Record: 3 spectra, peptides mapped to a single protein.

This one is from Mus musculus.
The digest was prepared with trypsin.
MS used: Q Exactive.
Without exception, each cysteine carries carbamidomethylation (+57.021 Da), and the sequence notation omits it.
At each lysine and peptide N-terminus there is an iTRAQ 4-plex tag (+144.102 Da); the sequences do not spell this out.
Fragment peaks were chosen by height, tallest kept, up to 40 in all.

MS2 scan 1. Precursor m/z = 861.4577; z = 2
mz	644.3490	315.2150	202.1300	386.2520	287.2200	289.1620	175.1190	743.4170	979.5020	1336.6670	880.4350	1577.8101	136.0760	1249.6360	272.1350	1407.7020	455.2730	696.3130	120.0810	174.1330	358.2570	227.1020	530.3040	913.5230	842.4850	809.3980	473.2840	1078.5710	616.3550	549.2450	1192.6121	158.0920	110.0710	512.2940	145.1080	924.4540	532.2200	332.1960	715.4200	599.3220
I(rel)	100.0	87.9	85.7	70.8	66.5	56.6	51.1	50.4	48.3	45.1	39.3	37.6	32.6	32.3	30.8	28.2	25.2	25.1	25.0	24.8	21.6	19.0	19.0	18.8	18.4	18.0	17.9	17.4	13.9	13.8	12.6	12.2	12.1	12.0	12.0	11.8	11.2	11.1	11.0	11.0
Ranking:
1. GLASGNVVALFMENR, probability 99%
Assigned peaks: y1 175.1190, y2 289.1620, y4 549.2450, y5 696.3130, y6 809.3980, y7 880.4350, y8 979.5020, y9 1078.5710, y10 1192.6121, y11 1249.6360, y12 1336.6670, y13 1407.7020, b1 202.1300, b2 315.2150, b3 386.2520, b4 473.2840, b5 530.3040, b6 644.3490, b7 743.4170, b8 842.4850, b9 913.5230, y1-17 158.0920, y2-17 272.1350, y4-17 532.2200, b4-18 455.2730, b5-18 512.2940, a2 287.2200, a3 358.2570, a6 616.3550, a7 715.4200, int ALF 332.1960, immonium F 120.0810, cleaved tag 145.1080

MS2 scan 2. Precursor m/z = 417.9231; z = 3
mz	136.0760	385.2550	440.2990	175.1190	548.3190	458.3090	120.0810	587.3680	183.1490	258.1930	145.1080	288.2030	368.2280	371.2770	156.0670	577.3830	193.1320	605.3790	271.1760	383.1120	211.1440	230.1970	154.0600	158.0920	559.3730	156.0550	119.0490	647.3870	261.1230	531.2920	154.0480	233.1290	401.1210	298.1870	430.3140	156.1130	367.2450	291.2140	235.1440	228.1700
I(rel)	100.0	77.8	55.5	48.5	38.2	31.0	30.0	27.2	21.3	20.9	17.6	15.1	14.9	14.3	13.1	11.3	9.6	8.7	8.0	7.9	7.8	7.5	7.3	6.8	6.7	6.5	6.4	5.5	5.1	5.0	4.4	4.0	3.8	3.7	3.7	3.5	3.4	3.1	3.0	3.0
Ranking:
1. ILSFVYPIR, probability 99%
Assigned peaks: y1 175.1190, y2 288.2030, y3 385.2550, y3^2 193.1320, y4 548.3190, y5 647.3870, b1 258.1930, b2 371.2770, b3 458.3090, b4 605.3790, y1-17 158.0920, y2-17 271.1760, y3-18 367.2450, y3-17 368.2280, y4-17 531.2920, b3-18 440.2990, b4-18 587.3680, a1 230.1970, a3 430.3140, a4 577.3830, int PI-28 183.1490, int PI 211.1440, int YP-28 233.1290, int YP 261.1230, immonium F 120.0810, immonium Y 136.0760, cleaved tag 145.1080

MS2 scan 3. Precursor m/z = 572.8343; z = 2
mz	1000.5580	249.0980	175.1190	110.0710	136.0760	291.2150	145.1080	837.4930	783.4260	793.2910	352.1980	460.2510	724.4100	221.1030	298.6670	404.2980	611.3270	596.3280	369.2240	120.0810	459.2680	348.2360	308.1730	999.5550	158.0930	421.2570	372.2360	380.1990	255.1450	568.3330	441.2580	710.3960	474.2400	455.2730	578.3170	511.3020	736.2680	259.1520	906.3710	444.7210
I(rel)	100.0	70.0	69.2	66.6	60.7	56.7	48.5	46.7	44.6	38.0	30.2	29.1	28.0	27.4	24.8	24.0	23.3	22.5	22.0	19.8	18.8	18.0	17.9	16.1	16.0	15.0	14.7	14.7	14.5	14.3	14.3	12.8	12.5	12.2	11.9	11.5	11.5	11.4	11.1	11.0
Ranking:
1. YLLNQPPR, probability 99%
Assigned peaks: y1 175.1190, y3 369.2240, y5 611.3270, y6 724.4100, y7 837.4930, b1 308.1730, b2 421.2570, y1-17 158.0930, y2-17 255.1450, y3-17 352.1980, immonium Y 136.0760, cleaved tag 145.1080

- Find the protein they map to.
  Long-chain fatty acid transport protein 4 (Slc27a4, Q91VE0).

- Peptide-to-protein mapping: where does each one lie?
  GLASGNVVALFMENR (122-136), YLLNQPPR (340-347), ILSFVYPIR (409-417).

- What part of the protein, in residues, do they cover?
  Coverage 5% (32/643 residues).